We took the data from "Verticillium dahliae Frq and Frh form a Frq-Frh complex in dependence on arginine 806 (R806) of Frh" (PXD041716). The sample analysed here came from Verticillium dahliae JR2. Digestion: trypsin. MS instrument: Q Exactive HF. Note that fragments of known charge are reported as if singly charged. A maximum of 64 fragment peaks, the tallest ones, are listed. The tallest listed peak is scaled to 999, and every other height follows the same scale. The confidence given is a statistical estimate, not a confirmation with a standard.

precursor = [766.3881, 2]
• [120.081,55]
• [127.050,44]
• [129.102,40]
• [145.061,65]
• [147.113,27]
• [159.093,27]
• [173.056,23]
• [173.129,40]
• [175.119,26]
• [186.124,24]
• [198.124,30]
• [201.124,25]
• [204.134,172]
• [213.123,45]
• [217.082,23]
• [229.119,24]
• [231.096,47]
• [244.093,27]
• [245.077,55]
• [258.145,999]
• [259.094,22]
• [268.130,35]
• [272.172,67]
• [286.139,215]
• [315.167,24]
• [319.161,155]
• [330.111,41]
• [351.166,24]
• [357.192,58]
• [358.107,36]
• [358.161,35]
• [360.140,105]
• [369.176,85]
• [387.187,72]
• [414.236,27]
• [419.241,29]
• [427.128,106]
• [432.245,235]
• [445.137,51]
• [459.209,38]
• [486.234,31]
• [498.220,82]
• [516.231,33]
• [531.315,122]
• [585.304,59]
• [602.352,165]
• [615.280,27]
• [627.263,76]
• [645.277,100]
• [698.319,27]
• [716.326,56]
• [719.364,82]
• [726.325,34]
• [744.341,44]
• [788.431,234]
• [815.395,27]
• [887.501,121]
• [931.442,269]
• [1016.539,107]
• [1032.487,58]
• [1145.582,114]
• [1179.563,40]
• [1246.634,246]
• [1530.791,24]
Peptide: [+57.0215]-DLTEEVWAVLDGK - favoured, 75% or D[+57.0215]LTEEVWAVLDGK - outside chance, 15%
Peaks accounted for (first sequence): y1 = 147.113, y2 = 204.134, y3 = 319.161, y4 = 432.245, y5 = 531.315, y6 = 602.352, y7 = 788.431, y8 = 887.501, y9 = 1016.539, y10 = 1145.582, y11 = 1246.634, b1 = 173.056, b2 = 286.139, b3 = 387.187, b4 = 516.231, b5 = 645.277, b6 = 744.341, y1-H2O = 129.102, y2-H2O = 186.124, y4-H2O = 414.236, b2-H2O = 268.130, b3-H2O = 369.176, b4-H2O = 498.220, b5-H2O = 627.263, b6-H2O = 726.325, a1 = 145.061, a2 = 258.145, internal EV-CO = 201.124, internal EV = 229.119, internal TE = 231.096, internal EE = 259.094, internal VWA = 357.192, internal EEV = 358.161, internal TEE = 360.140, internal TEEV = 459.209, internal EVWA = 486.234, Imm-W = 159.093